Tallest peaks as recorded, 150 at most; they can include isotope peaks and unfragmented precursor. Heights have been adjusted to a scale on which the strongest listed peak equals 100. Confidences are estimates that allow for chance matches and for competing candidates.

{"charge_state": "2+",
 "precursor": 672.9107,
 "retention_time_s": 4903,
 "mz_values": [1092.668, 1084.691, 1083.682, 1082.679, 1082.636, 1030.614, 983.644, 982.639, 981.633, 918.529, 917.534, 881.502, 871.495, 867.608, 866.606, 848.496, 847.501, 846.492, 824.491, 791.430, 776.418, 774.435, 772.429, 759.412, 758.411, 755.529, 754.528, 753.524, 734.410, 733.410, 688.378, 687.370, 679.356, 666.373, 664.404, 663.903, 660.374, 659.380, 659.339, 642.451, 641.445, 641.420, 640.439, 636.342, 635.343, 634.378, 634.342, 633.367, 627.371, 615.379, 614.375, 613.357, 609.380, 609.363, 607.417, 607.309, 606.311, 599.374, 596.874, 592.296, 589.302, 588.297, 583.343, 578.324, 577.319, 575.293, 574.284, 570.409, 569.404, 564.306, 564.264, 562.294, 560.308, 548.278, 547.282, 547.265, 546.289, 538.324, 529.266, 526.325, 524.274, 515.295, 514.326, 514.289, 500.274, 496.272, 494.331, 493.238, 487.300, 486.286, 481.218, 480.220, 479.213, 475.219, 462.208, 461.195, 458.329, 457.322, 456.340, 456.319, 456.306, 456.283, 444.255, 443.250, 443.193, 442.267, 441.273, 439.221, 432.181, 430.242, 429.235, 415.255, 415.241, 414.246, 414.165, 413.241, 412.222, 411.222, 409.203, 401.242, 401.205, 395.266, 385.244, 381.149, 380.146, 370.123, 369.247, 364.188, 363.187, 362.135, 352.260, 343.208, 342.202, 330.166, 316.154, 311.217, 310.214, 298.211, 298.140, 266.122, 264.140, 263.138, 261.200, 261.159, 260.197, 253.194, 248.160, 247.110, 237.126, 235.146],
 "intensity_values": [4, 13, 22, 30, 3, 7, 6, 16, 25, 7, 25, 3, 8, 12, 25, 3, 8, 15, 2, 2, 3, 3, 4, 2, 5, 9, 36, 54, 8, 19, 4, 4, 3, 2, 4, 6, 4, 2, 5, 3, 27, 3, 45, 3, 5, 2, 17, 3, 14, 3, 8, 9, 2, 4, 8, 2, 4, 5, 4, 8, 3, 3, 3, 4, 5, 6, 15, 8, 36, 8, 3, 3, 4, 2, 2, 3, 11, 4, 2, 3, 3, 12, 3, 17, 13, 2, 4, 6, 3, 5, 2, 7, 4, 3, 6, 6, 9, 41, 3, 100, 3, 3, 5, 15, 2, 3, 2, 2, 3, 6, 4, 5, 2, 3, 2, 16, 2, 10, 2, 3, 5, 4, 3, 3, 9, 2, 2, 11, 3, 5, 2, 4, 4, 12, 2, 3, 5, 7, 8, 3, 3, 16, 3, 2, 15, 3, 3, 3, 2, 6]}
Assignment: VYTDLLAIPVIK (almost certain)
Precursor error: +0.3 ppm
Intensity explained: 60%
Cleavages seen: 8 of 11
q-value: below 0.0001
Precursor neutral mass: 1343.807 Da
Order taken from the database: V1-Y2, P9-V10, I11-K12
Ion assignments: 456.319 (y4); 753.524 (y7); 640.439 (y6); 457.322 (y4 M+1); 754.528 (y7 M+1); 569.404 (y5); 1082.679 (y10); 641.445 (y6 M+1); 866.606 (y8); 981.633 (y9); 1083.682 (y10 M+1); 413.241 (int(DLLA)); 263.138 (b2); 982.639 (y9 M+1); 443.250 (int(TDLL)); 574.284 (b5-H2O); 260.197 (y2); 1084.691 (y10 M+2); 330.166 (int(TDL)); 867.608 (y8 M+1); 364.188 (b3); 458.329 (y4 M+2); 380.146 (int(YTD)); 755.529 (y7 M+2); 570.409 (y5 M+1); 614.375 (y11-H2O(2+)); 564.306 (a5); 592.296 (b5); 871.495 (b8-H2O); 298.211 (int(LLA)); 235.146 (a2); 983.644 (y9 M+2); 663.903 (p-H2O(2+)); 444.255 (int(TDLL) M+1); 310.214 (int(IPV)); 758.411 (b7-H2O); 362.135 (int(YTD-H2O)); 395.266 (int(LAIP)); 479.213 (b4); 342.202 (int(DLL)); 664.404 (p-H2O(2+) M+1); 687.370 (b6-H2O); 261.200 (y2 M+1); 776.418 (b7); 381.149 (int(YTD) M+1); 414.246 (int(DLLA) M+1); 264.140 (b2 M+1); 642.451 (y6 M+2); 759.412 (b7-H2O M+1)

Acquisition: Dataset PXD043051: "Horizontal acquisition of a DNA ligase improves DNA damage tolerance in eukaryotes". The biological material was derived from Adineta vaga. Experimental condition: material: whole animal soluble protein extract. The peptides come from proteins digested with trypsin. The mass spectrometer used for acquisition was timsTOF Pro.